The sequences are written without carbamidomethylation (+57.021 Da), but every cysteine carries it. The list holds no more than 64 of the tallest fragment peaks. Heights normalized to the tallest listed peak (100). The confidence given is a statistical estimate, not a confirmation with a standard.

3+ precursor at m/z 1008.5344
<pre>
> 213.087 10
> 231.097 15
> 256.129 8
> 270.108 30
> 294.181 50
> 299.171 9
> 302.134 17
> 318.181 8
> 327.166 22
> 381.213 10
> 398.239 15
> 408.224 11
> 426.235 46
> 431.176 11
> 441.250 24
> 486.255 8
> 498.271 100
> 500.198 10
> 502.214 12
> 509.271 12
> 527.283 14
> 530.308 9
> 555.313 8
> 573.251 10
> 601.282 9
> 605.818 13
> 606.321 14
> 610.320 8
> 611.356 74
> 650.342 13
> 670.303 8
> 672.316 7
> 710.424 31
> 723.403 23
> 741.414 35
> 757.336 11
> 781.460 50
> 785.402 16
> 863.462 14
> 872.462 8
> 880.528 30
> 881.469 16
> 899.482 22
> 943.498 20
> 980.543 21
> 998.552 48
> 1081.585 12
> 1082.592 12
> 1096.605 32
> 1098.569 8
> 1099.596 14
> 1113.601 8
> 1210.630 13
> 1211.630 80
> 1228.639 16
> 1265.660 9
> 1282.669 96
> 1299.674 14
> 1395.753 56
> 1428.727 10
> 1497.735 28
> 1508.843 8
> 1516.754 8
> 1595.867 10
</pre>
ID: TGPAVTTLSAVTEAESLIADSEVAVIGFFK [very strong, 99%]
Modified residues: none
Formula: C136H219N31O46
Calculated monoisotopic mass: 3022.5750 Da
Precursor error: +2.1 ppm
Share of listed intensity explained: 83%
Backbone bonds with an ion: 24 of 29
Ion assignments: y2+ +FK 294.181 | y3+ +F 441.250 | y4+ +G 498.271 | y5+ +I 611.356 | y6+ +V 710.424 | y7+ +A 781.460 | y8+ +V 880.528 | y10+ +SE 1096.605 | y11+ +D 1211.630 | y11++ 606.321 | y12+ +A 1282.669 | y13+ +I 1395.753 | y14+ +L 1508.843 | y15+ +S 1595.867 | y21++ 1098.569 | b3+ +TGP 256.129 | b4+ +A 327.166 | b5+ +V 426.235 | b6+ +T 527.283 | b8+ +TL 741.414 | b10+ +SA 899.482 | b11+ +V 998.552 | b12+ +T 1099.596 | b13+ +E 1228.639 | b14+ +A 1299.674 | b15+ +E 1428.727 | b5-H2O+ 408.224 | b6-H2O+ 509.271 | b7-H2O+ 610.320 | b8-H2O+ 723.403 | b10-H2O+ 881.469 | b11-H2O+ 980.543 | b12-H2O+ 1081.585 | b13-H2O+ 1210.630 | b16-H2O+ 1497.735 | a4+ 299.171 | a5+ 398.239 | internal-TE-H2O 213.087 | internal-TE 231.097 | internal-TEA 302.134 | internal-IGF 318.181 | internal-TEAE 431.176 | b12-H2O+ isotope 1082.592

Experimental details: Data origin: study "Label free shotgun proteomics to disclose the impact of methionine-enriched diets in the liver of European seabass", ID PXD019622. The analysed material came from Dicentrarchus labrax. Conditions of this sample: material: liver; time: 85 days of feeding. Proteins were digested with trypsin. Note that the instrument was Q Exactive.